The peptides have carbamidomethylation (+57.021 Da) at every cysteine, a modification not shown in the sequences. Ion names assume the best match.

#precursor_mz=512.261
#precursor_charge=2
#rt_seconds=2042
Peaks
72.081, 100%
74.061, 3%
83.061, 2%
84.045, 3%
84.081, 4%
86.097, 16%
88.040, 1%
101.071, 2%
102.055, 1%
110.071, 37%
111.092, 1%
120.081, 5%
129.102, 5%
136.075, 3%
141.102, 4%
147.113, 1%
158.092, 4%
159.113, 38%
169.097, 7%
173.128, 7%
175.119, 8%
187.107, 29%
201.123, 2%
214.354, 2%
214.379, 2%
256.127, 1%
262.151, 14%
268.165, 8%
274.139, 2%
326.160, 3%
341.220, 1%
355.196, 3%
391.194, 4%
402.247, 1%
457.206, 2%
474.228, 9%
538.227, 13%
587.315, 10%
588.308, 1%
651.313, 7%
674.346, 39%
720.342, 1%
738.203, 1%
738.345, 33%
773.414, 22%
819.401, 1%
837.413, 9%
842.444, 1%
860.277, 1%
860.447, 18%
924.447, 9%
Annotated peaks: 175.119 (y1); 262.151 (y2); 391.194 (y3); 538.227 (y4); 651.313 (y5); 326.160 (y5 2+); 738.345 (y6); 837.413 (y7); 924.447 (y8); 187.107 (b2); 158.092 (y1-NH3); 474.228 (y4-CH4SO); 587.315 (y5-CH4SO); 674.346 (y6-CH4SO); 773.414 (y7-CH4SO); 819.401 (y7-H2O); 860.447 (y8-CH4SO); 169.097 (b2-H2O); 268.165 (b3-H2O); 355.196 (b4-H2O); 159.113 (a2); 173.128 (internal-SI-CO); 201.123 (internal-SI); 256.127 (internal-SVS-H2O); 274.139 (internal-SVS); 72.081 (immonium V); 84.045 (immonium E-H2O); 86.097 (immonium L/I); 102.055 (immonium E)
Top candidate: VSVSIM(+15.99)ESR [99%]
Modifications: oxidation on M6 | Chemical formula: C41H74N12O16S | Bonds covered: 8 of 8 | Observed mass: 1022.507 Da

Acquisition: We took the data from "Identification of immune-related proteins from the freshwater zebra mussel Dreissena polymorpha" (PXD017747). The sample analysed here came from Dreissena polymorpha. Proteins were subjected to digestion with trypsin. The mass spectrometer was Q Exactive HF.